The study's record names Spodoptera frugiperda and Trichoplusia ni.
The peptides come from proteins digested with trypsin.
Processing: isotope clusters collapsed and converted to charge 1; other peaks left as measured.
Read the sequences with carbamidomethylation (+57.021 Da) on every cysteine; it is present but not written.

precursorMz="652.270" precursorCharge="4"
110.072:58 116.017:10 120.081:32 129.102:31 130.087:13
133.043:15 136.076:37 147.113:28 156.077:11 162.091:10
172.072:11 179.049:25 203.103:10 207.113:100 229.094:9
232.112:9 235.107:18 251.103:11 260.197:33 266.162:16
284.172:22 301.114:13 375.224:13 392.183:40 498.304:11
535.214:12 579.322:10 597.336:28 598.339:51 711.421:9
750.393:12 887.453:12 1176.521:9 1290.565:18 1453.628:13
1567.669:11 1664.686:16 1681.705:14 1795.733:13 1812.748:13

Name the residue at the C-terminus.
Lysine, i.e. K.

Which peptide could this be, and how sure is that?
{"SFGNECVMNNYNCEHHDTLHK": "99%"}

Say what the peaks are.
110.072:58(immonium H) 116.017:10(?) 120.081:32(immonium F) 129.102:31(y1-H2O) 130.087:13(y1-NH3)
133.043:15(immonium C(cam)) 136.076:37(immonium Y) 147.113:28(y1) 156.077:11(?) 162.091:10(?)
172.072:11(internal GN) 179.049:25(?) 203.103:10(?) 207.113:100(a2) 229.094:9(internal NN)
232.112:9(?) 235.107:18(b2) 251.103:11(?) 260.197:33(?) 266.162:16(y2-H2O)
284.172:22(y2) 301.114:13(internal GNE) 375.224:13(?) 392.183:40(?) 498.304:11(y4)
535.214:12(b5) 579.322:10(?) 597.336:28(?) 598.339:51(?) 711.421:9(?)
750.393:12(y6) 887.453:12(y7) 1176.521:9(y9) 1290.565:18(y10) 1453.628:13(y11)
1567.669:11(y12) 1664.686:16(y13-NH3) 1681.705:14(y13) 1795.733:13(y14-NH3) 1812.748:13(y14)

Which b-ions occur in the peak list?
b2 and b5.

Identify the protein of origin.
SFRICE_017473 (LOC118276458, A0A2H1VFQ4, Spodoptera frugiperda), residues 61 to 81.